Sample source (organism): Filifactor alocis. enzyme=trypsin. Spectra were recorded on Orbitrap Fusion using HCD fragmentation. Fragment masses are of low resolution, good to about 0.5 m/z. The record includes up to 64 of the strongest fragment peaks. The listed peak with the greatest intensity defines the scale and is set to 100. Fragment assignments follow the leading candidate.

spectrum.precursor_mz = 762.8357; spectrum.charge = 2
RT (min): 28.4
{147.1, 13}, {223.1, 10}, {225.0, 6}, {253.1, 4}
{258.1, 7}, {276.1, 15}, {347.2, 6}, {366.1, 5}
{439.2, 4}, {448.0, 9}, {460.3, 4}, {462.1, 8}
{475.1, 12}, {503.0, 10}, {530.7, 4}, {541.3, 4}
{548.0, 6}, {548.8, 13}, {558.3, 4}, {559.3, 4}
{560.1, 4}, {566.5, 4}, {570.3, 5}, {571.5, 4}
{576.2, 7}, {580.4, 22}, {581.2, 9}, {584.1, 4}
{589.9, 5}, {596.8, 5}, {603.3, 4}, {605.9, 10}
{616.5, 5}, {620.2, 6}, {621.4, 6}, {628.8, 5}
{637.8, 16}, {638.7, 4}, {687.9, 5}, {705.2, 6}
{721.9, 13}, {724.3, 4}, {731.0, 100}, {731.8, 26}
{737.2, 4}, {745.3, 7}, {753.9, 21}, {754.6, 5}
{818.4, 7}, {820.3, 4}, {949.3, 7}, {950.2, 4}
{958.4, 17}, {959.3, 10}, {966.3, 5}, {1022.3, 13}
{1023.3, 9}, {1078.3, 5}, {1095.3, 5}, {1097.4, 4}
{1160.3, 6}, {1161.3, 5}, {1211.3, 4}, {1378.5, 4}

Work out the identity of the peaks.
147.1 is y1 | 223.1 is a2 | 258.1 is y2-H2O | 276.1 is y2 | 347.2 is y3 | 366.1 is b3 | 448.0 is y4 | 475.1 is a4 or b8^2 | 503.0 is b4 | 558.3 is y5-H2O | 559.3 is y5-NH3 | 560.1 is b5 | 576.2 is y5 | 580.4 is y10^2 | 637.8 is y11^2 | 705.2 is y6 | 753.9 is parent-H2O^2 | 818.4 is y7 | 820.3 is b7 | 949.3 is b8 | 950.2 is b8+i | 1022.3 is y9 | 1023.3 is y9+i | 1378.5 is b12

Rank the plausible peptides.
SYDHGM(ox)LEQTAEK 99%

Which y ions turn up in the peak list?
y1, y2, y3, y4, y5, y6, y7, y9, y10 and y11.

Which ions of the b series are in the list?
b3, b4, b5, b7, b8 and b12.

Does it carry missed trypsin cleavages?
No, none.

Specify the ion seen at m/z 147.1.
The signal at m/z 147.1 is annotated y1: the last residue (K), charge 1+.